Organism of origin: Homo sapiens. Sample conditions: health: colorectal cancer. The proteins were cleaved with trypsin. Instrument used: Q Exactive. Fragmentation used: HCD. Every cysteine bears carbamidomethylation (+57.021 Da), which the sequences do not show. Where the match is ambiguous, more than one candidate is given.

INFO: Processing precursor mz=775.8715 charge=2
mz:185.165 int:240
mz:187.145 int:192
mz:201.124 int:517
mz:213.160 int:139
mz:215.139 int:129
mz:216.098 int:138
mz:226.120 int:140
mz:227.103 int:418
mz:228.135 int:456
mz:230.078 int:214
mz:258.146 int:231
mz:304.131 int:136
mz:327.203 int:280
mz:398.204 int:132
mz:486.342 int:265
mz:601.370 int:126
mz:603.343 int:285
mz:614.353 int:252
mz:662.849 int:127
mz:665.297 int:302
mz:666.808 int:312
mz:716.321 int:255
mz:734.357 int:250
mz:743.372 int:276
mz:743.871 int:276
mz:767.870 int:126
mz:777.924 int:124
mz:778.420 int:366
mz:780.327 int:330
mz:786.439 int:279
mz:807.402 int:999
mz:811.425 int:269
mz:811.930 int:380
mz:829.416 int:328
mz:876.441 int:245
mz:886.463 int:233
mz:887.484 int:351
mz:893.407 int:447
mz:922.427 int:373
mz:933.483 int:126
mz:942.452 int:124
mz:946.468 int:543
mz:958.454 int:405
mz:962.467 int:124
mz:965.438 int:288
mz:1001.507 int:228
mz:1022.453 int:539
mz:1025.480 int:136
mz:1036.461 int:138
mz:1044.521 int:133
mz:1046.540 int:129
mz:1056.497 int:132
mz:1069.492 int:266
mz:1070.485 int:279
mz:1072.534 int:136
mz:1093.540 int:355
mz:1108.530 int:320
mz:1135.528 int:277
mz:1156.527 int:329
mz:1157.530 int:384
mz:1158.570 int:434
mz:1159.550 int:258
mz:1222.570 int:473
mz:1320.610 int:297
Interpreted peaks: y8 1022.453, b2 201.124, y10 1222.570, y7 893.407, y10-CH4SO 1158.570, y8-CH4SO 958.454, y6 780.327, y7-CH4SO 829.416, y11-H2O^2+ 666.808, y5 665.297, y9 1135.528, y6-CH4SO 716.321, b8 886.463, b4-H2O 398.204
Interpretation: TVQSLEIDLDS(+27.99)M(+15.99)R 0.85 / anything else 0.15
Mods: formylation on S11 and oxidation on M12 | Molecular formula: C63H107N17O26S | Precursor error: -0.6 ppm | Bond coverage: 7 of 12 | Protein: Keratin, type I cytoskeletal 18 (KRT18, P05783)